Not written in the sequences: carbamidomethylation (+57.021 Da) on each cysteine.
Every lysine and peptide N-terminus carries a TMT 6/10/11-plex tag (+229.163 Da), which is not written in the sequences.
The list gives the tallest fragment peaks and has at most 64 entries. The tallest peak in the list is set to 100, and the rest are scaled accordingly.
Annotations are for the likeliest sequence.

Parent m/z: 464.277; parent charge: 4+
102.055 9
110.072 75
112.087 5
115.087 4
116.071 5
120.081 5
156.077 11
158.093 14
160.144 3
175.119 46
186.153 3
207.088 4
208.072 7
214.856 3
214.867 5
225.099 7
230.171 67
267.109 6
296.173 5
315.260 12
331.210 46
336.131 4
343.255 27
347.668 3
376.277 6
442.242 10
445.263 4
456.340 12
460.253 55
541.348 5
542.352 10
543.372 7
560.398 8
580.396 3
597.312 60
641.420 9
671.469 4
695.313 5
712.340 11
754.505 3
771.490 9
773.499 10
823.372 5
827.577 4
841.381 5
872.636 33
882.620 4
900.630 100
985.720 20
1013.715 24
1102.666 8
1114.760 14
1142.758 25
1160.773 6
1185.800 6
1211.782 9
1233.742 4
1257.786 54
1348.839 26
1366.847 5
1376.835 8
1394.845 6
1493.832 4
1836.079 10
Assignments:
imm E 102.055
imm H 110.072
imm R-NH3 112.087
y1-NH3+ 158.093
y1+ 175.119
tag ion 230.171
int HE 267.109
a1+ 315.260
y3+ 331.210
b1+ 343.255
y6-H2O++ 347.668
y4-H2O+ 442.242
b2+ 456.340
y4+ 460.253
b3+ 543.372
y5+ 597.312
int ISKI 671.469
y6-NH3+ 695.313
y6+ 712.340
y7-H2O+ 823.372
y7+ 841.381
a4+ 872.636
b4-H2O+ 882.620
b4+ 900.630
a5+ 985.720
b5+ 1013.715
a6+ 1114.760
b6+ 1142.758
b7+ 1257.786
a8+ 1366.847
b8-H2O+ 1376.835
b8+ 1394.845
y11-H2O+ 1493.832
Likeliest peptide: IISKIEN[Deamidated]HEGVR, 99%
Calculated mass: 1853.0776 Da; Intensity explained: 79%; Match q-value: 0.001; Organism: Homo sapiens; Neutral mass: 1853.079 Da; Residues the ladder does not order: G10-V11

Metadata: Sampled organism(s): Homo sapiens. Recorded for this sample: strain: iPSC line with NKX2-1 GFP and SFTPC tdTomato reporters; material: iPSC-derived alveolar epithelial type 2 cells; genotype: doxycycline-inducible KRAS G12D in AAVS1; extract: whole proteome; tmt mix: doxycycline vs vehicle. Digest: trypsin. Instrument used: Q Exactive HF-X. Multiply charged fragments may be listed at their singly charged m/z, since the data were charge-deconvoluted.